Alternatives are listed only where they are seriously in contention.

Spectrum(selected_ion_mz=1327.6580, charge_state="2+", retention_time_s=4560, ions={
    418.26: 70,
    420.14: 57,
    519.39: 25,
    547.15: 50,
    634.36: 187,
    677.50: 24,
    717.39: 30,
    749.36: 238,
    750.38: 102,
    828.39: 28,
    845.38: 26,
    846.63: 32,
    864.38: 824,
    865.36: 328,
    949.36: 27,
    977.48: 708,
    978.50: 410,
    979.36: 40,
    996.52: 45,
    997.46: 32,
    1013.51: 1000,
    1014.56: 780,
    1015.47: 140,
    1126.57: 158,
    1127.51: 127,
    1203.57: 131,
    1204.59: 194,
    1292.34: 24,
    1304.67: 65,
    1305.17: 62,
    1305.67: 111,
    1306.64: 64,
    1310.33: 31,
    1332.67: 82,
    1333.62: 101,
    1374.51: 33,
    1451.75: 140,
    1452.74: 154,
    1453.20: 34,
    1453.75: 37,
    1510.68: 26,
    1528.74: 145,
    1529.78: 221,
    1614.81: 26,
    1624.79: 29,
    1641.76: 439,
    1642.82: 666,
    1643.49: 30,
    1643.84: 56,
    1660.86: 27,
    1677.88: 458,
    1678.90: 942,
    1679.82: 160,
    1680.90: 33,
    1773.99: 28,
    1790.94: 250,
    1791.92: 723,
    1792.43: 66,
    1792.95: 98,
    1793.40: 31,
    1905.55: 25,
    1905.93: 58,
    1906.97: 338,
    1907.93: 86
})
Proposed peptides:
  (+304.21)-DVDDDLPEEPVIPAQAVEGEGR, probability 99%
Modified residues: a TMTpro tag on the N-terminus; Monoisotopic mass: 2653.3044 Da; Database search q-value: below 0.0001; Species: Streptomyces formicae; Residues the ladder does not order: P7-E8, P10-V11, P13-A14, A16-V17, G19-R22
Fragment ions: y4 at 418.26 | y5 at 547.15 | y7 at 717.39 | y8 at 845.38 | y10 at 1013.51 | y11 at 1126.57 | y14 at 1451.75 | y16 at 1677.88 | y17 at 1790.94 | y18 at 1905.93 | b1 at 420.14 | b2 at 519.39 | b3 at 634.36 | b4 at 749.36 | b5 at 864.38 | b6 at 977.48 | b8 at 1203.57 | b9 at 1332.67 | b11 at 1528.74 | b12 at 1641.76 | y8-NH3 at 828.39 | y10-NH3 at 996.52 | y13-NH3 at 1305.67 | y16-NH3 at 1660.86 | y17-NH3 at 1773.99 | b11-H2O at 1510.68 | b12-NH3 at 1624.79 | b14-H2O at 1791.92 | a6 at 949.36 | b4 iso1 at 750.38 | b5 iso1 at 865.36 | b6 iso1 at 978.50 | y10-NH3 iso1 at 997.46 | y10 iso1 at 1014.56 | y11 iso1 at 1127.51 | y13-NH3 iso1 at 1306.64 | y14 iso1 at 1452.74

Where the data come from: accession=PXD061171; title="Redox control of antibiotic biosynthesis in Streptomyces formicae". Sample species: Streptomyces formicae. Sample details: material: whole-cell biomass; medium: SFM agar; time: 5 days growth. Digestion: trypsin. The mass spectrometer used was Orbitrap Eclipse, with CID as the fragmentation method. The fragment scans are low resolution (about ±0.5 m/z).